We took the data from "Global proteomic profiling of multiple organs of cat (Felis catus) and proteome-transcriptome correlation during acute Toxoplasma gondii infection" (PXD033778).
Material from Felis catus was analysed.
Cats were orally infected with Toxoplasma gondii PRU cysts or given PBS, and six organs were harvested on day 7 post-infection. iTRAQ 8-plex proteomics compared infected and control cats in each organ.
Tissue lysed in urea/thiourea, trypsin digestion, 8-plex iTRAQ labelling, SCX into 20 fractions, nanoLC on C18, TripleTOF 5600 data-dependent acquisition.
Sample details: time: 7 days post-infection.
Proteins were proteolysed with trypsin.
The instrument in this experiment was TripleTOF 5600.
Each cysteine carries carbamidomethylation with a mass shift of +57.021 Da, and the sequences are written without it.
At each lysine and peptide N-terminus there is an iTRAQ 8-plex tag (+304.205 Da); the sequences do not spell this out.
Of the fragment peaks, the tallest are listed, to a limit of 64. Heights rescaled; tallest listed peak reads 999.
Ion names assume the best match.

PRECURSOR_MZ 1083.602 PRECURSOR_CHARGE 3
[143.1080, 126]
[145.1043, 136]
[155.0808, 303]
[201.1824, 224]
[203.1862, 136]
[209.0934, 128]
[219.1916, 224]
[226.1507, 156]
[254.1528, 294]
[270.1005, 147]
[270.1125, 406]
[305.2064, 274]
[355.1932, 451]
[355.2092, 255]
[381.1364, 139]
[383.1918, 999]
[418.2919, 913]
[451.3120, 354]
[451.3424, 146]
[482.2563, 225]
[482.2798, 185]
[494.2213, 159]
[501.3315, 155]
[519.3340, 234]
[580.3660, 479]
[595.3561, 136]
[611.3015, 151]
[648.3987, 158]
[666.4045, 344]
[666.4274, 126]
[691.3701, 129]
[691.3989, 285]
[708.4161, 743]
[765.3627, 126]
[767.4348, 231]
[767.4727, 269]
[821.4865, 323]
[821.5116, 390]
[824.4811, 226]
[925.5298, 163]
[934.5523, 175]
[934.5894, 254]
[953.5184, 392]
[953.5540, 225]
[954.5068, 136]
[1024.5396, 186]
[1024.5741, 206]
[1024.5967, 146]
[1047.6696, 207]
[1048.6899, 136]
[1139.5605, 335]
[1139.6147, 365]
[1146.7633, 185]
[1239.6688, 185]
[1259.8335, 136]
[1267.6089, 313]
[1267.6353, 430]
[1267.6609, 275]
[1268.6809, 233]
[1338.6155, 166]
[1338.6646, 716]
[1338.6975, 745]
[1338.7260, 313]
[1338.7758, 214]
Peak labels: 383.19 int. PGVE, 418.29 b1, 1338.70 b10, 708.42 y3, 580.37 y2, 1267.64 b9, 953.52 b6, 821.51 y4, 1139.61 y19-H2O++, 451.31 y1, 666.40 b3, 691.40 y3-NH3, 767.47 b4, 934.59 y5, 824.48 b5, 1047.67 y6, 1024.57 b7, 925.53 a6, 648.40 b3-H2O, 501.33 b2-H2O, 1259.83 y8
Candidate: ITFTGEADQAPGVEPGDIVLLLQEK
P(correct): 0.99
Modifications: only the fixed ones
Formula: C132[13C]14H238N34[15N]2O46
Monoisotopic mass: 3247.7801 Da
Bonds covered: 15 of 24
Source protein: DnaJ heat shock protein family (Hsp40) member A2 (DNAJA2, A0ABI7W6J3)
Position in protein: 238-262
Protein's organism: Felis catus